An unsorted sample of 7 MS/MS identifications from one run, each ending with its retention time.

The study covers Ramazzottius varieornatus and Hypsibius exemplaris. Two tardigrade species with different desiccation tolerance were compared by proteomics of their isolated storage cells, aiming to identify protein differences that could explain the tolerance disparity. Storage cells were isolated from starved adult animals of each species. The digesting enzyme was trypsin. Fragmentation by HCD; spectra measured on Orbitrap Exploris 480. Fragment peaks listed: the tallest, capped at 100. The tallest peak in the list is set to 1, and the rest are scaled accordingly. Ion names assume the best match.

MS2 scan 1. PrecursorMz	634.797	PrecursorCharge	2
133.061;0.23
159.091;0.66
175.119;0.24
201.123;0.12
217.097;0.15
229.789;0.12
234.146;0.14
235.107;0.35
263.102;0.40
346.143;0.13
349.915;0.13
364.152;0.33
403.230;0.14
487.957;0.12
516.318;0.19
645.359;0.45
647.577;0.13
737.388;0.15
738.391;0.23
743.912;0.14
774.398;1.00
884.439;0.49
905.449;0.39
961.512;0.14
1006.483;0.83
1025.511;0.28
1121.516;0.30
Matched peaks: y1 = 175.119; y3 = 403.230; y4 = 516.318; y5 = 645.359; y6 = 774.398; y7 = 905.449; y8 = 1006.483; y9 = 1121.516; b2 = 263.102; b3 = 364.152; b3-H2O = 346.143; a2 = 235.107
Plausible peptides:
  FDTMEELVER (0.99)
RT: 83.6 min

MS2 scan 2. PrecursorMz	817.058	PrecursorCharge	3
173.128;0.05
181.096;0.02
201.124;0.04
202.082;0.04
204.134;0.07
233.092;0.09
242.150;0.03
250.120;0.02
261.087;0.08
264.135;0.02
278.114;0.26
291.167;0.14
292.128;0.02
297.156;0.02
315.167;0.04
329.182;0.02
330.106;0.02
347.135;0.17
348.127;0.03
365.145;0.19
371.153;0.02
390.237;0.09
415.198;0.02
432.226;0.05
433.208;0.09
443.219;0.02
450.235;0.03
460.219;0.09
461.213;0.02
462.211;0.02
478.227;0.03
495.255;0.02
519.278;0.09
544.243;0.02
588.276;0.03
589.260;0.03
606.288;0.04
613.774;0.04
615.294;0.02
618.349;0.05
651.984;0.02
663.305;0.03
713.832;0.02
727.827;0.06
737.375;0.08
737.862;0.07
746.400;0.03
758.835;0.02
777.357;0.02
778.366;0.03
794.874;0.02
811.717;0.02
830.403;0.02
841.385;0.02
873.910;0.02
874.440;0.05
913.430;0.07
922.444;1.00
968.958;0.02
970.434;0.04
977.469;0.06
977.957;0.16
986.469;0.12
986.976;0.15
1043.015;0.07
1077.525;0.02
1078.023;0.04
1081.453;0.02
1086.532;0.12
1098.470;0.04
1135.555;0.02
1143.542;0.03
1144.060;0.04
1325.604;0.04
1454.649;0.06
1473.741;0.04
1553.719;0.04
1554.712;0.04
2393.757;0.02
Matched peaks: y2 = 204.134; y3 = 291.167; y4 = 390.237; y5 = 519.278; y6 = 618.349; y7 = 746.400; y13 = 1473.741; y13++ = 737.375; y14++ = 794.874; y15++ = 830.403; y16++ = 873.910; y17++ = 922.444; y18++ = 986.469; y19++ = 1043.015; y20++ = 1086.532; y21++ = 1143.542; b2 = 278.114; b3 = 365.145; b4 = 478.227; b5 = 606.288; y17-H2O++ = 913.430; y18-H2O++ = 977.469; y18-NH3++ = 977.957; y20-H2O++ = 1077.525; y20-NH3++ = 1078.023; b2-NH3 = 261.087; b3-H2O = 347.135; b4-H2O = 460.219; b5-H2O = 588.276; b5-NH3 = 589.260; a2 = 250.120; a4 = 450.235; internal SL-CO = 173.128; internal SL = 201.124; internal NS = 202.082; internal LQ = 242.150; internal NSL-H2O = 297.156; internal NSL = 315.167; internal SLQ = 329.182; y18++ M+1 = 986.976
Plausible peptides:
  YNSLQPSADGRQEEQQVEVSGK (0.99)
RT: 48.8 min

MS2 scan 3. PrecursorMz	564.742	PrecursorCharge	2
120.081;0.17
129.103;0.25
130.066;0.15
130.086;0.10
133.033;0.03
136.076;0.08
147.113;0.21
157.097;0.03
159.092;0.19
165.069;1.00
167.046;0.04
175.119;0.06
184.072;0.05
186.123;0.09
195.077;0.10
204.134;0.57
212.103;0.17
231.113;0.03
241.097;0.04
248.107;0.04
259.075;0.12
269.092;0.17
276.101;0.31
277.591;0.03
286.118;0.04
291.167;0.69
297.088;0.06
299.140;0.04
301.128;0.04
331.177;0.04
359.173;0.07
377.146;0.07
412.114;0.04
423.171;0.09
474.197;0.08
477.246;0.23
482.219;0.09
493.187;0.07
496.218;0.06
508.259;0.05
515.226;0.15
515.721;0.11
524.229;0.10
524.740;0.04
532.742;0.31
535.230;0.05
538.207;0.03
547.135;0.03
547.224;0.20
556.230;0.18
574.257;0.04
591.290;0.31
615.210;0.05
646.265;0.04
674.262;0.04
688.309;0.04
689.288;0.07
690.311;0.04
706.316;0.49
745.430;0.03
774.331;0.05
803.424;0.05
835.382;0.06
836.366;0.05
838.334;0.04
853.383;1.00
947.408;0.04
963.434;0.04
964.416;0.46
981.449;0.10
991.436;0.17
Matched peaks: y1 = 147.113; y2 = 204.134; y3 = 291.167; y4 = 477.246; y5 = 591.290; y6 = 706.316; y7 = 853.383; y8 = 981.449; b2 = 276.101; b3 = 423.171; y1-H2O = 129.103; y1-NH3 = 130.086; y2-H2O = 186.123; y5-NH3 = 574.257; y6-H2O = 688.309; y6-NH3 = 689.288; y7-H2O = 835.382; y7-NH3 = 836.366; y8-H2O = 963.434; y8-NH3 = 964.416; y8-H2O++ = 482.219; b2-CH4SO = 212.103; b2-NH3 = 259.075; b3-CH4SO = 359.173; b4-CH4SO = 474.197; a2 = 248.107; prec-CH4SO++ = 532.742; prec-NH3++ = 556.230; internal NW = 301.128; internal FDN = 377.146; immonium F = 120.081; immonium W = 159.092
Plausible peptides:
  M[Oxidation]QFDNWSGK (0.99)
RT: 52.8 min

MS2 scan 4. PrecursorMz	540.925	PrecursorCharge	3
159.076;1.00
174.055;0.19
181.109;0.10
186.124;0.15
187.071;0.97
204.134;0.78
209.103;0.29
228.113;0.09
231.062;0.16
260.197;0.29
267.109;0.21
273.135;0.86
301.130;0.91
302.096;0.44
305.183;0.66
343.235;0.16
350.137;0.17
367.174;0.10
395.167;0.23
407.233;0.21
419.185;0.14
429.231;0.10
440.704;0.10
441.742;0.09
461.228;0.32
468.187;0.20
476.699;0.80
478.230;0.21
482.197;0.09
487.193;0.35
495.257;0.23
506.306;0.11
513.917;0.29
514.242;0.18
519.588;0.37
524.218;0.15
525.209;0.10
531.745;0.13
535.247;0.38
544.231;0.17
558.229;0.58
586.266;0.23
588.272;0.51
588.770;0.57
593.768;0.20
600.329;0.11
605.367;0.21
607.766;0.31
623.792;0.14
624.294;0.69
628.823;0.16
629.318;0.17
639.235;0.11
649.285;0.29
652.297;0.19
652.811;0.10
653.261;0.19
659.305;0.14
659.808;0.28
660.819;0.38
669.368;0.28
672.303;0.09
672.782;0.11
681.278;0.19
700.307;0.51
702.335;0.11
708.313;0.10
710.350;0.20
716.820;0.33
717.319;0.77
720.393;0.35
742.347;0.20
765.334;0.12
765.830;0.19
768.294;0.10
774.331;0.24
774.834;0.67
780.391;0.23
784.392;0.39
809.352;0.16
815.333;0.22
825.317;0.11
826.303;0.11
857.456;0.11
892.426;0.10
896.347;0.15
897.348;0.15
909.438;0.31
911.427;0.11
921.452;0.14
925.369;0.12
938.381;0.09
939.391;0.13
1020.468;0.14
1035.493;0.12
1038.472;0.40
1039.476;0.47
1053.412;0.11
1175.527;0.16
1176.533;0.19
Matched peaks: y2 = 260.197; y3 = 407.233; y4 = 506.306; y5 = 669.368; y6 = 784.392; y7 = 921.452; y7++ = 461.228; y8 = 1035.493; y11++ = 660.819; y12++ = 742.347; b2 = 301.130; b4 = 487.193; b5 = 586.266; b6 = 700.307; b7++ = 419.185; b8++ = 476.699; b9++ = 558.229; b10++ = 607.766; b11++ = 681.278; y3-CH4SO = 343.235; y5-CH4SO = 605.367; y6-CH4SO = 720.393; y7-CH4SO = 857.456; y7-CH4SO++ = 429.231; y10-NH3++ = 623.792; y11-NH3++ = 652.297; y12-CH4SO++ = 710.350; b8-NH3++ = 468.187; a2 = 273.135; prec-CH4SO+++ = 519.588; prec-NH3+++ = 535.247; internal YGE = 350.137
Plausible peptides:
  HYGEVNHDYVM[Oxidation]LK (0.90)
RT: 42.1 min

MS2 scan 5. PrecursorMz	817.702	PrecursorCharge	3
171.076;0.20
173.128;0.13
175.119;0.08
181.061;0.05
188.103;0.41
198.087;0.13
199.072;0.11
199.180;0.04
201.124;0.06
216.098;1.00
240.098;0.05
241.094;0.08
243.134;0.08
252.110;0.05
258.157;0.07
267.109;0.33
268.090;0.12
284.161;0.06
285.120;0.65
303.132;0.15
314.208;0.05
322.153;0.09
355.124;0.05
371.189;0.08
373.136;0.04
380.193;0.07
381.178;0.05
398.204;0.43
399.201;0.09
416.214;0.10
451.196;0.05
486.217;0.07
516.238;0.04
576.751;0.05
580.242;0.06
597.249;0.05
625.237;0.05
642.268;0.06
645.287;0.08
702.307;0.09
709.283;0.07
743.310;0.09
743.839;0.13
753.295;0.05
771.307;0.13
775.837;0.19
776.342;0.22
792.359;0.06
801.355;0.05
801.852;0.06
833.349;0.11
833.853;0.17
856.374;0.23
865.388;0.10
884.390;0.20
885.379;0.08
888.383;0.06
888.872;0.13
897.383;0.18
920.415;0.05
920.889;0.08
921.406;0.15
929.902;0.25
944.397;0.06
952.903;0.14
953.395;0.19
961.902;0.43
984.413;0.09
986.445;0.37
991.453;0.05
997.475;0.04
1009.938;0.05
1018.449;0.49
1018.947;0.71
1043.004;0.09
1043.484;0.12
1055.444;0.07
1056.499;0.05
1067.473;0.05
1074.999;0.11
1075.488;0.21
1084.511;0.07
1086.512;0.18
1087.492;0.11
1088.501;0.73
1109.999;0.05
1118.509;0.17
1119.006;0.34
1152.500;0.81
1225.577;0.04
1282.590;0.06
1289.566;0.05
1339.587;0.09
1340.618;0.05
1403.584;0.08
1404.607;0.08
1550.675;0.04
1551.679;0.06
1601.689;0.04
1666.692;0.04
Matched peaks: y1 = 175.119; y2 = 322.153; y3 = 451.196; y4 = 580.242; y5 = 709.283; y7 = 984.413; y8 = 1055.444; y9 = 1152.500; y9++ = 576.751; y10 = 1289.566; y10++ = 645.287; y12 = 1403.584; y12++ = 702.307; y13 = 1550.675; y13++ = 775.837; y14++ = 833.349; y15++ = 897.383; y16++ = 961.902; y17++ = 1018.449; y18++ = 1074.999; y19++ = 1118.509; b2 = 216.098; b3 = 303.132; b4 = 416.214; y2-CH4SO = 258.157; y6-CH4SO = 792.359; y7-CH4SO = 920.415; y8-CH4SO = 991.453; y13-CH4SO++ = 743.839; y14-CH4SO++ = 801.355; y15-CH4SO++ = 865.388; y15-H2O++ = 888.383; y15-NH3++ = 888.872; y16-CH4SO++ = 929.902; y16-H2O++ = 952.903; y16-NH3++ = 953.395; y17-CH4SO++ = 986.445; y17-NH3++ = 1009.938; y19-CH4SO++ = 1086.512; y19-NH3++ = 1109.999; b2-H2O = 198.087; b2-NH3 = 199.072; b3-H2O = 285.120; b4-H2O = 398.204; b8-NH3 = 884.390; b10-H2O = 1087.492; b10-NH3 = 1088.501; b12-NH3 = 1282.590; a2 = 188.103; internal SI-CO = 173.128; internal SI = 201.124; internal IE = 243.134; internal GGH = 252.110; internal SII = 314.208; internal EQD-H2O = 355.124; internal EQD = 373.136; internal IEQD = 486.217; y13++ M+1 = 776.342; y14-CH4SO++ M+1 = 801.852; y14++ M+1 = 833.853; y17++ M+1 = 1018.947; y19++ M+1 = 1119.006; y13 M+1 = 1551.679
Plausible peptides:
  NTSIIEQDFGGHPAQFEEEM[Oxidation]R (0.99)
RT: 75.3 min

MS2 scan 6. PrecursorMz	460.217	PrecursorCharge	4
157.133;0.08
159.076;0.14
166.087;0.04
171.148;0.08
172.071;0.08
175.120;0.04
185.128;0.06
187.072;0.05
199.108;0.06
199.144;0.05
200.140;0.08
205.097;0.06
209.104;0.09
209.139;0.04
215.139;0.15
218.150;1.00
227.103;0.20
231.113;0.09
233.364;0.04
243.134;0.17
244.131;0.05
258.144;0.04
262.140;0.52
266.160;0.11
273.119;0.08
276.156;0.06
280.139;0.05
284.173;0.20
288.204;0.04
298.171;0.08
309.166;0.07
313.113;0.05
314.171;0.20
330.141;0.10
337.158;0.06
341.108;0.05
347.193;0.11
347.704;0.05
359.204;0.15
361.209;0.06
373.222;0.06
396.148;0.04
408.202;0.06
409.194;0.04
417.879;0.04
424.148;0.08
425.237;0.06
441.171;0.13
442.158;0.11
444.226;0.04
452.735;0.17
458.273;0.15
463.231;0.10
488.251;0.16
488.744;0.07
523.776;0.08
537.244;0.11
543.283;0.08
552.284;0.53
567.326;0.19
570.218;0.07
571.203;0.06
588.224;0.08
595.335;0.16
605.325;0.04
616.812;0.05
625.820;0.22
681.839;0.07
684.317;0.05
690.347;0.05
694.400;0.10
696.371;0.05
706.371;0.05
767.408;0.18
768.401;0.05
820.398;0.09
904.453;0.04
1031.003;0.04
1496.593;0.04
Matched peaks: y2 = 284.173; y5 = 567.326; y6 = 696.371; y7 = 767.408; y8 = 904.453; y8++ = 452.735; y9++ = 488.251; y10++ = 523.776; y11++ = 552.284; y12++ = 625.820; y13++ = 690.347; b2 = 159.076; b3 = 273.119; b4 = 330.141; b6 = 588.224; y2-H2O = 266.160; y8-NH3++ = 444.226; y11-H2O++ = 543.283; y12-H2O++ = 616.812; y13-NH3++ = 681.839; b4-NH3 = 313.113; b5-H2O = 441.171; b5-NH3 = 442.158; b6-H2O = 570.218; b6-NH3 = 571.203; internal AAH = 280.139
Plausible peptides:
  TGNGEEFGAAHAEPSVHK (0.99)
RT: 32.2 min

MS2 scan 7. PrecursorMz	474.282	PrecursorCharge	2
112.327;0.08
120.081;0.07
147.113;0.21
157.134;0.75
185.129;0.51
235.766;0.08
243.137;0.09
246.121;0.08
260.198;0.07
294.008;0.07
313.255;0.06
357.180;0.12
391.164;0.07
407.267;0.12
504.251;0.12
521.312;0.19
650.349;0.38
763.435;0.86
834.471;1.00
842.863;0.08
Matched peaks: y1 = 147.113; y2 = 260.198; y3 = 407.267; y4 = 521.312; y5 = 650.349; y6 = 763.435; y7 = 834.471; b2 = 185.129; a2 = 157.134; internal IEN = 357.180; internal ENF = 391.164; immonium F = 120.081
Plausible peptides:
  IAIENFLK (0.85)
  LALENFLK (0.15)
I/L variants: identical fragment masses.
RT: 87.0 min